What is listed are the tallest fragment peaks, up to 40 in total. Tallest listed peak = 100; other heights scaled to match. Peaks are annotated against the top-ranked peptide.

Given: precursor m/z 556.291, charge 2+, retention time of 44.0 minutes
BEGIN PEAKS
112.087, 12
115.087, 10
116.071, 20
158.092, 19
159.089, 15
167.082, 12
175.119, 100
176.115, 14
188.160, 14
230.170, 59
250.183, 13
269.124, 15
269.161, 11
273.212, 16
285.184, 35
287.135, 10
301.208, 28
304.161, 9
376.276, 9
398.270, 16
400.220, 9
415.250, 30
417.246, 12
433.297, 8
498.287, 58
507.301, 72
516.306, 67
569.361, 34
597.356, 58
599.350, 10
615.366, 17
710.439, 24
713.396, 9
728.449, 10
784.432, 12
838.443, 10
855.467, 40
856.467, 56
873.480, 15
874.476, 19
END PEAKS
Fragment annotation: 175.119 (y1), 304.161 (y2), 417.246 (y3), 301.208 (b1), 415.250 (b2), 158.092 (y1-NH3), 287.135 (y2-NH3), 400.220 (y3-NH3), 599.350 (y5-H3PO4), 713.396 (y6-H3PO4), 498.287 (b3-H3PO4), 597.356 (b4-H3PO4), 710.439 (b5-H3PO4), 273.212 (a1), 507.301 (precursor-H3PO4++), 112.087 (imm. R-NH3), 230.170 (intact tag)
Leading candidate: [+229.1629]-ANT[+79.9663]VLER
Chance of being right: 99%
Not ruled out: nothing close
Modified residues: a TMT 6/10/11-plex tag on the N-terminus and phosphorylation on T3
Molecular formula: C41[13C]4H80N12[15N]O17P
Theoretical neutral mass: 1110.5637 Da
Bonds covered: 5 of 6
Species: Homo sapiens
Measured neutral mass: 1110.567 Da

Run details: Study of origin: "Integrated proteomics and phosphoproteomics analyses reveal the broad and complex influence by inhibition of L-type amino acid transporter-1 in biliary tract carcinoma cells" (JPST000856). The sample under study is from Homo sapiens. The digesting enzyme was trypsin. Mass spectrometer: Q Exactive.